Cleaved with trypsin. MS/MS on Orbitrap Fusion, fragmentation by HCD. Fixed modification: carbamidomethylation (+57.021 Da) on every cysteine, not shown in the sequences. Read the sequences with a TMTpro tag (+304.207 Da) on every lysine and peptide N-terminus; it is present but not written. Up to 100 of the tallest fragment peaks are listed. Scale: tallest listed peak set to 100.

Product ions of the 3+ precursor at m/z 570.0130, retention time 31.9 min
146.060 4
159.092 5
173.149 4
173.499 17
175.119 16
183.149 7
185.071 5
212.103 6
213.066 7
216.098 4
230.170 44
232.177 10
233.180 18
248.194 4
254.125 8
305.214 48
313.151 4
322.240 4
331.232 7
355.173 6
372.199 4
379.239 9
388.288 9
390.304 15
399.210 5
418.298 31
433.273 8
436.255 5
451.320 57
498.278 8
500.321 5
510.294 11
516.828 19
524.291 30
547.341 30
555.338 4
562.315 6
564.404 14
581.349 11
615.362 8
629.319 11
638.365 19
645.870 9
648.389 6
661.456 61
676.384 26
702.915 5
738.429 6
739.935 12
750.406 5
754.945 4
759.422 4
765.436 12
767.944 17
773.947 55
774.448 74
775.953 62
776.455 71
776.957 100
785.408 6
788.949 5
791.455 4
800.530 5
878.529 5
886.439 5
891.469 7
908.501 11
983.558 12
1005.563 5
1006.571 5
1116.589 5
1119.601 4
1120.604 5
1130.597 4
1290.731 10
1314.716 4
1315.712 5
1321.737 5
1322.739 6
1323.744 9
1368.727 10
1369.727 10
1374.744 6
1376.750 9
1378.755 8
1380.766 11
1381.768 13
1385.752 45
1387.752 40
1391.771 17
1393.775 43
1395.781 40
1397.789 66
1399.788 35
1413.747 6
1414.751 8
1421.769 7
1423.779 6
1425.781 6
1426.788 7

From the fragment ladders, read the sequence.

Neutral precursor mass: 1707.017 Da, from m/z 570.0130 at charge 3+.

Beginning at water plus a proton (19.018), read the y ions from the C-terminus:
y1 451.320: +432.302 = K(+304.21)
y2 564.404: +113.084 = L/I
y3 661.456: +97.052 = P
y? 1290.731: +629.275 = a gap, left open
The last y ion falls 417.29 short of MH+, which corresponds to L/I with the terminal +304.21

Take a proton (1.007) as the start and read the b series from the N-terminus:
b1 418.298: +417.291 = L/I with the terminal +304.21
b2 547.341: +129.043 = E
b3 676.384: +129.043 = E
b5 891.469: +215.085 = perhaps N + T, or Q + S (order unknown)

Between the cleavages of b 891.469 and y 661.456, by the precursor mass: 156.11 = R

Reading, N- to C-terminus: LEE{215.085}RPLK (unresolved stretches are given as masses). Read L as L or I.

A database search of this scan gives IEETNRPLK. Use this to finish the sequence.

215.085 = TN (calculated 215.091)
Calculated mass 1707.018 Da; observed 1707.017 Da.

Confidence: very strong, 99%
Peaks accounted for: intact tag at 305.214, y3++ at 331.232, TNR internal at 372.199, a1 at 390.304, b1 at 418.298, y1 at 451.320, y6++ at 516.828, b6++ at 524.291, b2 at 547.341, y2 at 564.404, y7++ at 581.349, y8++ at 645.870, a3 at 648.389, y3 at 661.456, b3 at 676.384, b4-H2O at 759.422, y4-NH3 at 800.530, b5 at 891.469, y8 at 1290.731